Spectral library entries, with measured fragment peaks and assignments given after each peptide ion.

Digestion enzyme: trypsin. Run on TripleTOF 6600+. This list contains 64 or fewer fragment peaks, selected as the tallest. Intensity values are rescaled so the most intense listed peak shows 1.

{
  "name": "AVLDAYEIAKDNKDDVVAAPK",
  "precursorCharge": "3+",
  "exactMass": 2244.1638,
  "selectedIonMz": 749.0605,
  "masses": [130.0688, 130.0976, 136.0805, 143.1163, 144.1030, 144.1230, 171.1125, 185.1399, 185.1647, 239.1411, 239.1693, 244.1656, 254.1513, 300.1518, 315.2054, 328.1903, 386.2336, 387.2183, 470.2610, 485.3052, 497.2772, 509.2809, 529.2976, 534.2290, 551.7043, 650.3376, 742.3995, 762.3640, 806.9343, 814.4246, 916.4479, 972.5035, 982.4929, 1001.9968, 1029.5332, 1039.0192, 1041.5170, 1066.4944, 1097.5791, 1127.5509, 1171.6149, 1172.5527, 1189.5770, 1190.6025, 1282.6512, 1299.7257, 1303.6632, 1376.6620, 1484.8624, 1775.9312, 1846.9362, 1961.9799, 2075.0598, 2075.0664],
  "heights": [0.04, 0.04, 0.15, 0.61, 0.04, 0.08, 0.69, 0.04, 0.04, 0.04, 0.04, 0.35, 0.12, 0.08, 0.23, 0.08, 0.15, 0.08, 0.15, 0.08, 0.08, 0.08, 0.08, 0.08, 0.08, 0.12, 0.15, 0.15, 0.35, 0.16, 0.12, 0.12, 0.19, 0.12, 0.02, 0.31, 0.12, 0.08, 0.08, 0.12, 0.12, 0.12, 0.08, 0.08, 0.08, 0.08, 0.08, 0.08, 0.03, 0.19, 0.42, 0.84, 0.27, 1.00],
  "assignment": ["", "", "", "a2", "", "", "b2", "", "", "", "", "y2", "", "", "y3", "", "y4", "", "b5", "y5", "", "", "", "", "", "y12^2+", "y14^2+", "b7", "y15^2+", "y8", "", "y18-18^2+", "", "", "y19-17^2+", "", "b20-17^2+", "", "", "", "y11", "", "", "", "y12-17", "", "b12", "", "", "y16", "y17", "y18", "", "y19"]
}
Estimated confidence: 0.99

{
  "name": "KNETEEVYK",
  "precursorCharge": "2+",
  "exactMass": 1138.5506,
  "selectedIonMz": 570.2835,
  "masses": [102.0568, 129.1004, 130.0986, 136.0784, 147.1119, 157.1044, 175.1167, 199.1809, 205.1006, 227.1775, 243.1450, 244.1677, 288.2030, 292.1584, 310.1782, 408.2094, 415.1494, 440.2666, 457.7325, 514.2766, 519.7412, 538.2889, 540.7358, 555.7437, 561.2834, 561.8246, 585.2354, 600.3046, 603.2217, 667.3348, 677.3206, 701.3447, 714.3031, 731.3245, 768.3895, 813.3621, 815.3948, 830.3933, 847.4558, 852.3295, 897.4197, 907.4310, 914.4568, 975.4518, 993.4540, 1011.4669, 1012.3931, 1022.4399, 1036.5499, 1109.4664, 1122.5295, 1204.6460],
  "heights": [0.03, 0.50, 0.03, 0.08, 0.14, 0.03, 0.13, 0.14, 0.11, 0.26, 0.08, 0.06, 0.13, 0.05, 0.19, 0.05, 0.05, 0.05, 0.36, 0.10, 0.05, 0.08, 0.06, 0.02, 0.11, 0.11, 0.08, 0.11, 0.07, 0.08, 0.05, 0.11, 0.05, 0.06, 0.16, 0.05, 0.29, 0.19, 0.05, 0.08, 0.35, 0.11, 0.27, 0.03, 0.14, 1.00, 0.03, 0.14, 0.01, 0.07, 0.62, 0.01],
  "assignment": ["E immonium", "", "", "Y immonium", "y1", "", "", "", "", "", "b2", "", "", "", "y2", "", "", "", "", "", "", "y4", "", "", "prec-18^2+", "", "", "", "", "y5", "", "", "b6-17", "b6", "y6", "b7-17", "", "b7", "", "", "y7", "", "", "b8-18", "b8", "y8", "", "", "", "", "", ""]
}
Estimated confidence: 0.99